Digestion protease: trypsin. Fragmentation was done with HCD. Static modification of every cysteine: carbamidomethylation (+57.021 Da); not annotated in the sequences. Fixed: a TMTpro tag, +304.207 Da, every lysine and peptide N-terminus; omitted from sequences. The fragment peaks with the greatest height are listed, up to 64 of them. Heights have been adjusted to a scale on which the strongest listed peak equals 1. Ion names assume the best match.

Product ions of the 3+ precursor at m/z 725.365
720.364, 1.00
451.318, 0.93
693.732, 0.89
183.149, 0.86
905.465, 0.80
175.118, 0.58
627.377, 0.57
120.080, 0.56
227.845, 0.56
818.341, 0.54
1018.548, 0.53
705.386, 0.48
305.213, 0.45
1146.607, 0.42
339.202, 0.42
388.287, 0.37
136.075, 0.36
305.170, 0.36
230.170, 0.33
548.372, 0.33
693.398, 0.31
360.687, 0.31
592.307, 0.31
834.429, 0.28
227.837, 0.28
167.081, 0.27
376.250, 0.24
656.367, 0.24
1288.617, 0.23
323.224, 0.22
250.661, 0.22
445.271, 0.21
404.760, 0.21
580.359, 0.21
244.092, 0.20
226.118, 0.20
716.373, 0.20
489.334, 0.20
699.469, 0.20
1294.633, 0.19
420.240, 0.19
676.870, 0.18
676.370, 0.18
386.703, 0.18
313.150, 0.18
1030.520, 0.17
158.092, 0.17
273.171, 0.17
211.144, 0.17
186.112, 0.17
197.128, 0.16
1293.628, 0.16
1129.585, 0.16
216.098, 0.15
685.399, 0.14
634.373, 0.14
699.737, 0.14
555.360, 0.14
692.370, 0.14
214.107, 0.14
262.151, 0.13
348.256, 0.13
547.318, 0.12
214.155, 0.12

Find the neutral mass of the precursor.
Subtract 1.00728 from the m/z and multiply the result by 3: 2173.073 Da.

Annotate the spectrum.
175.118 is y1, 547.318 is y5, 705.386 is y7, 834.429 is y8, 905.465 is y9, 1018.548 is y10, 1146.607 is y11, 376.250 is b1, 818.341 is b4, 158.092 is y1-NH3, 1129.585 is y11-NH3, 445.271 is b2-H3PO4, 592.307 is b3-H3PO4, 720.364 is b4-H3PO4, 348.256 is a1, 216.098 is GTG internal, 339.202 is QPI internal, 305.213 is intact tag

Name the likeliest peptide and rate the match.
AS(ph)M(ox)QPIQIAEGTGITTR
Match probability: 99%

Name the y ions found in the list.
y1, y5, y7, y8, y9, y10 and y11.